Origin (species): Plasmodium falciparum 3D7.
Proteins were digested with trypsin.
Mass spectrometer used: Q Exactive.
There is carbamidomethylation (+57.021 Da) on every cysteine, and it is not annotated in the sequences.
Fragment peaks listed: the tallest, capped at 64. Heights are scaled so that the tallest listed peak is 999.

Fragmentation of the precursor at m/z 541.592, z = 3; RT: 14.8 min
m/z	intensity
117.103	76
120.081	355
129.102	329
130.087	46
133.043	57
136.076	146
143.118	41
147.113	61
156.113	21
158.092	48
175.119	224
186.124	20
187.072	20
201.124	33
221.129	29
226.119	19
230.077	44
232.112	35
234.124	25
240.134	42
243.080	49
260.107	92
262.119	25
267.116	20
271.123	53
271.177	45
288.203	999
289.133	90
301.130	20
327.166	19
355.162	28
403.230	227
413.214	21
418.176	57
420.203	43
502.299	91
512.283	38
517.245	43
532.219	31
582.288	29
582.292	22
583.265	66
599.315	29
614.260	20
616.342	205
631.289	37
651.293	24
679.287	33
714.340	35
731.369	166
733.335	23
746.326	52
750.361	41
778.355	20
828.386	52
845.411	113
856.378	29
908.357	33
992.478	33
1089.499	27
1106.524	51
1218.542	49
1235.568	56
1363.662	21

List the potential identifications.
VCKENFNDNVDLR
P(correct): 99%

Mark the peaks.
y1 at 175.12, y2 at 288.20, y3 at 403.23, y4 at 502.30, y5 at 616.34, y6 at 731.37, y7 at 845.41, y8 at 992.48, y9 at 1106.52, y10 at 1235.57, y11 at 1363.66, b2 at 260.11, b4 at 517.25, b5 at 631.29, b6 at 778.36, y1-NH3 at 158.09, y2-NH3 at 271.18, y5-NH3 at 599.32, y6-NH3 at 714.34, y7-NH3 at 828.39, y9-NH3 at 1089.50, y10-NH3 at 1218.54, b5-NH3 at 614.26, a2 at 232.11, a6 at 750.36, internal-ND at 230.08, internal-NF-CO at 234.12, internal-NF at 262.12, internal-CK at 289.13, internal-CKE at 418.18, internal-CKEN at 532.22, F immonium at 120.08, C(cam) immonium at 133.04

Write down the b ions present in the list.
b2, b4, b5 and b6.

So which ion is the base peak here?
The peak at m/z 288.203 is the ion y2, which here means the last 2 residues (LR), charge 1+.